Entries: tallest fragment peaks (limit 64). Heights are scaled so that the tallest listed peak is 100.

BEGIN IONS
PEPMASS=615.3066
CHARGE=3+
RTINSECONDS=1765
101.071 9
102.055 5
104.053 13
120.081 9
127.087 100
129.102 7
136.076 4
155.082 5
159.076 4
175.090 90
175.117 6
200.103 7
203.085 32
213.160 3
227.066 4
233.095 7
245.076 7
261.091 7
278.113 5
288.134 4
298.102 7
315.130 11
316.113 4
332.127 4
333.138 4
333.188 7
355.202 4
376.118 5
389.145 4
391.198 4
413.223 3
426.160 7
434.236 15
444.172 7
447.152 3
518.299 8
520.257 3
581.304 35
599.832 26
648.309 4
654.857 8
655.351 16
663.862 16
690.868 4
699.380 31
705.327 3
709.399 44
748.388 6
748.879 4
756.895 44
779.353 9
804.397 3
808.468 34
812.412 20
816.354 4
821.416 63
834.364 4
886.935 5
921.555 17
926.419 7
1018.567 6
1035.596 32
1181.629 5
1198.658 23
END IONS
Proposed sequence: AMEDAQYNLVKFTSAR
ID confidence: confident, 99%
Calculated mass: 1842.8934 Da
Backbone bonds with an ion: 14 of 15
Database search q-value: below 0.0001
Species: Akkermansia muciniphila
Stretches of unproven order: S14-A15
Fragment ions: 101.07 immonium Q | 102.06 immonium E | 104.05 immonium M | 120.08 immonium F | 136.08 immonium Y | 175.09 a2 | 175.12 y1 | 200.10 int AQ | 203.09 b2 | 213.16 int LV | 227.07 int ED-H2O | 233.10 int ME-CO | 245.08 int ED | 261.09 int ME | 278.11 int YN | 298.10 int EDA-H2O | 315.13 int DAQ | 316.11 int EDA | 332.13 b3 | 333.19 y3 | 355.20 y6²⁺ | 376.12 int MED | 391.20 int YNL | 434.24 y4 | 444.17 int EDAQ | 447.15 b4 | 518.30 y9²⁺ | 581.30 y5 | 599.83 y10²⁺ | 654.86 y11-H2O²⁺ | 655.35 y11-NH3²⁺ | 663.86 y11²⁺ | 690.87 y12-NH3²⁺ | 699.38 y12²⁺ | 709.40 y6 | 748.39 y13-NH3²⁺ | 756.90 y13²⁺ | 808.47 y7 | 812.41 y14-H2O²⁺ | 821.42 y14²⁺ | 886.94 y15²⁺ | 921.56 y8 | 1018.57 y9-NH3 | 1035.60 y9 | 1181.63 y10-NH3 | 1198.66 y10
Probable second peptide in the scan: GTFFMQGCNVK, 2+, precursor 616.29. Ions: 159.08 b2 | 520.26 y5 | 648.31 y6 | 779.35 y7 | 926.42 y8

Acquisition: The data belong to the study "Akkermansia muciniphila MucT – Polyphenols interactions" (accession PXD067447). The material is from Akkermansia muciniphila ATCC BAA-835. The sample: strain: MucT (ATCC BAA-835); material: cells; medium: basal medium; treatment: vehicle control; time: 21 h. Protease: trypsin. Fragmentation was carried out by HCD, with Orbitrap Exploris 480 as the instrument.